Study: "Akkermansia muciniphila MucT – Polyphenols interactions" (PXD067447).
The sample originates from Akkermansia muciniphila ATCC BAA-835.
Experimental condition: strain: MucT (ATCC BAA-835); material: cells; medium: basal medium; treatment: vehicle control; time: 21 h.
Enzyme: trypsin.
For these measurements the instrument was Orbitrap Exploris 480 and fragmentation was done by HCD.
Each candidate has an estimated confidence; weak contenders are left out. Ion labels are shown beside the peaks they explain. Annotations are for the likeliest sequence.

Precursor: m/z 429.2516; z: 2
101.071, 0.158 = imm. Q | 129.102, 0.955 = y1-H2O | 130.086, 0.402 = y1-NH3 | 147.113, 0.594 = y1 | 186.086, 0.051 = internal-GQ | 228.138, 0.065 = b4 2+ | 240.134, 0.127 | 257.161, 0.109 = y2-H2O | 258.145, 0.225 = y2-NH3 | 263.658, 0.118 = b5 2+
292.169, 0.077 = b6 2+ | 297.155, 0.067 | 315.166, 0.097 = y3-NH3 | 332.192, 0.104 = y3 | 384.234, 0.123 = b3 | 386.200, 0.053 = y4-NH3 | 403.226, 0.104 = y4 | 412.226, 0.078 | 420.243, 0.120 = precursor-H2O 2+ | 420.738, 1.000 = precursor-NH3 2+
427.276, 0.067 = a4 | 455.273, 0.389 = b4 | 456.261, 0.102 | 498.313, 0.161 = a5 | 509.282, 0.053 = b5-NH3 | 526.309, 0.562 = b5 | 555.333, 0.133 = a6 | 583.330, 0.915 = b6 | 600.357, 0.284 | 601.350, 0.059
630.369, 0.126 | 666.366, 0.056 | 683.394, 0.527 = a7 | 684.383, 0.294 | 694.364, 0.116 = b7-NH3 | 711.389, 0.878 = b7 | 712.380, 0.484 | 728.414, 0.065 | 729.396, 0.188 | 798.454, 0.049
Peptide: RNLAAGQK, probability 99%
Elemental formula: C35H64N14O11
Calculated monoisotopic mass: 856.4879 Da
Precursor mass error: +0.9 ppm
Intensity explained: 80%
Bonds covered: 5 of 7